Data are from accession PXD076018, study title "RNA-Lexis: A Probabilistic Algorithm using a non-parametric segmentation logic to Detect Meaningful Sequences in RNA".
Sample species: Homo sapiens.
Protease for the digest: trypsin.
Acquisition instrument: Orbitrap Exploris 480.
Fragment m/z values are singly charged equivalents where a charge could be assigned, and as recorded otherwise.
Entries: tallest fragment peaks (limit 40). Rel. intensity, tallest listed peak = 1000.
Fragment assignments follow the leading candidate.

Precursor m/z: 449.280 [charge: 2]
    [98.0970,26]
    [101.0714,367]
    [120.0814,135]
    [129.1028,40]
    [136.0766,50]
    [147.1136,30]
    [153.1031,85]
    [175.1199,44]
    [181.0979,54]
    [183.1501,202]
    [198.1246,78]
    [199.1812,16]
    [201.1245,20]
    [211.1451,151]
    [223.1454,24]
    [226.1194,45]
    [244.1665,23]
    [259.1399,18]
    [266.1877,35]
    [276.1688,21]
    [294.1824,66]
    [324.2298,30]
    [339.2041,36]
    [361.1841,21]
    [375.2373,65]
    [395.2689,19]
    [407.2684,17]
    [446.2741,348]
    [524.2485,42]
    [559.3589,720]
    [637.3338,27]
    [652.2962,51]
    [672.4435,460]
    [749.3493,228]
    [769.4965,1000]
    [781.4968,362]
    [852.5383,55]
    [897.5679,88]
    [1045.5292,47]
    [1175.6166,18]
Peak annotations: {"y(7)": 769.4965, "y(5)": 559.3589, "y(6)": 672.4435, "a(1)": 101.0714, "y(4)": 446.2741, "PI-CO internal": 183.1501, "PI internal": 211.1451, "a(2)": 198.1246, "y(3)": 375.2373, "b(2)": 226.1194, "y(1)": 175.1199, "b(3)": 339.2041, "PII internal": 324.2298, "y(2)": 276.1688, "VT internal": 201.1245, "PIIA internal": 395.2689, "y(2)-NH3": 259.1399}
Best candidate: (cam)-APIIAVTR - probable
Chemical formula: C40H72N12O11 | Calculated mass: 896.5444 Da | Bond coverage: 7 of 7 | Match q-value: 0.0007 | Organism: Homo sapiens | Order taken from the database: none